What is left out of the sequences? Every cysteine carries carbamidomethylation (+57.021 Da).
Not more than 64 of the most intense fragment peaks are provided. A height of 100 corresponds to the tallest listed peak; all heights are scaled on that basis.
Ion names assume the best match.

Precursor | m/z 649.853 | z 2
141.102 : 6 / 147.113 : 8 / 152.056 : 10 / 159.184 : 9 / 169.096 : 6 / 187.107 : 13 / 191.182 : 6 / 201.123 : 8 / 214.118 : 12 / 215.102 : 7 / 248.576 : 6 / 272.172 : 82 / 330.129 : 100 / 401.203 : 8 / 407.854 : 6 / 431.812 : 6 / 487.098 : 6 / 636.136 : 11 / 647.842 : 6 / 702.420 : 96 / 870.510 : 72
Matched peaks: PA-CO internal (141.102), y1 (147.113), PA internal (169.096), a2 (187.107), b2 (215.102), b3 (330.129), y6 (702.420), y8 (870.510)
Candidates, best first:
#1 VDDVPAPPLTFK [90%]
PTMs: none
Intensity explained: 64%
Backbone bonds with an ion: 5 of 11
Protein's organism: Caenorhabditis elegans
Neutral mass: 1297.691 Da
Stretches of unproven order: V1-D2, P5-A6, P7-F11

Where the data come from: Sample species: Caenorhabditis elegans. Sample details: material: whole worm lysate, RNA bait pulldown; time: gravid adult; medium: NGM plates with E. coli HB101. The sample was digested using trypsin. The instrument was Q Exactive. Processing: isotope clusters collapsed and converted to charge 1; other peaks left as measured.